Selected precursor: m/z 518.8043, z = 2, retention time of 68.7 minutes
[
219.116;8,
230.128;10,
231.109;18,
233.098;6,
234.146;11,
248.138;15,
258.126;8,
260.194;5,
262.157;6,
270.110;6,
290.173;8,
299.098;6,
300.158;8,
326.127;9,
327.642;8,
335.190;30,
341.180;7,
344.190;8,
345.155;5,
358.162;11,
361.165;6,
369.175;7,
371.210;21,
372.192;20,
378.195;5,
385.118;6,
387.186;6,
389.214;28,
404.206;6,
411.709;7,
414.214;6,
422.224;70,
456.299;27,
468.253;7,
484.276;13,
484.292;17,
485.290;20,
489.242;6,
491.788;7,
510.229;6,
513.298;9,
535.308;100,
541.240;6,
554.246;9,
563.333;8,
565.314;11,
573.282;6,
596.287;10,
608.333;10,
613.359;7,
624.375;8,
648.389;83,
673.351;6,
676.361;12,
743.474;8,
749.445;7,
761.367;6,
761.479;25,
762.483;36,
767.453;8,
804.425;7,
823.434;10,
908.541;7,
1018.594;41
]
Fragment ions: y2 at 234.146, y3 at 335.190, y4 at 422.224, y5 at 535.308, y6 at 648.389, y7 at 761.479, y8 at 908.541, b3 at 389.214, y4-H2O at 404.206, y7-H2O at 743.474, b2-H2O at 258.126, b3-H2O at 371.210, b3-NH3 at 372.192, b4-H2O at 484.292, a2 at 248.138
Best match: QFLLLSTSK (confidence 0.99)
Elemental formula: C48H81N11O14 | Bond coverage: 7 of 8 | Protein match: ABC1 family protein C21C3.03, mitochondrial (SPBC21C3.03, Q9P7M0) | Protein positions: 668-676 | Taxon: Schizosaccharomyces pombe

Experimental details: The origin of the sample is Schizosaccharomyces pombe 927. Anti-cMyc immunoprecipitation from mitochondria (Mg2+), short SDS-PAGE migration, Coomassie staining, in-gel trypsin digestion; nanoElute C18 Aurora column 100 min gradient, timsTOF Pro PASEF DDA, m/z 100-1700. Recorded for this sample: material: mitochondria; extract: anti-cMyc immunoprecipitate. For digestion, trypsin was used. MS instrument: timsTOF Pro.